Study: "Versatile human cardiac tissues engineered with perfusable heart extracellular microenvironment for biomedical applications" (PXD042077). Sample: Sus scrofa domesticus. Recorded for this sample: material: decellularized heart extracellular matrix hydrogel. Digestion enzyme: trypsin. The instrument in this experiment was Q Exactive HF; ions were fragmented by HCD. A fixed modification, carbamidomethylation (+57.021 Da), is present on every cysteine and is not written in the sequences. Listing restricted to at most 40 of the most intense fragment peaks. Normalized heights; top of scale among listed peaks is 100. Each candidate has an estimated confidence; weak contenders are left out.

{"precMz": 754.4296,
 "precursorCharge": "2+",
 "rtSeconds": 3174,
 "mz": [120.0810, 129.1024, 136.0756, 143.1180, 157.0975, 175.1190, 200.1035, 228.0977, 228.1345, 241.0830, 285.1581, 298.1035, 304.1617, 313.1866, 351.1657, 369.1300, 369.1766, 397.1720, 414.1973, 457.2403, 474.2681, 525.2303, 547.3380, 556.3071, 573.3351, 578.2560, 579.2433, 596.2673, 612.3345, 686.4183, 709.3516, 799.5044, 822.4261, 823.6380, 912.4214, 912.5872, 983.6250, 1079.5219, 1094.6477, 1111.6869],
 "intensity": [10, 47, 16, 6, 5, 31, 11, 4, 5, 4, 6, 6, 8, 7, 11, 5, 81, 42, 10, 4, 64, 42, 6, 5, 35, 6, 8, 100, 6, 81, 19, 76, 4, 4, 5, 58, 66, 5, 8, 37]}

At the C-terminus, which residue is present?
Arginine, R.

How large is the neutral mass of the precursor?
It comes to 1506.845 Da, via (m/z − 1.00728) × 2.

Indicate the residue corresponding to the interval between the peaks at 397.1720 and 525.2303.
The step is 128.0583; glutamine (Q) has residue mass 128.0586 and matches it.

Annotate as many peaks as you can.
y1+ +R (175.1190), y2+ +E (304.1617), y4+ +GL (474.2681), y5+ +V (573.3351), y6+ +L (686.4183), y7+ +I (799.5044), y8+ +L (912.5872), y9+ +A (983.6250), y10+ +Q (1111.6869), b2+ +[Gln->pyro-Glu]-QE (241.0830), b3+ +G (298.1035), b4+ +V (397.1720), b5+ +Q (525.2303), b6+ +A (596.2673), b7+ +L (709.3516), y4-NH3+ (457.2403), y5-NH3+ (556.3071), y10-NH3+ (1094.6477), y10-H2O++ (547.3380), b6-H2O+ (578.2560), b6-NH3+ (579.2433), a4+ (369.1766), internal GV-CO (129.1024), internal GV (157.0975), internal QA (200.1035), internal VQ (228.1345), internal GVQ (285.1581), internal QAL (313.1866), internal EGVQ (414.1973)

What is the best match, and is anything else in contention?
#1 [Gln->pyro-Glu]-QEGVQALILVGLER (99%)

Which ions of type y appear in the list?
y1, y2, y4, y5, y6, y7, y8, y9 and y10.

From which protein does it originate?
Collagen alpha-3(VI) chain (COL6A3, A0A8D0XST9), residues 1970 to 1983; it is shared, with other genes numbering 85.

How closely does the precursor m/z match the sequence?
+2.7 ppm, based on a calculated m/z of 754.4276.

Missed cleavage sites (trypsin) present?
Zero.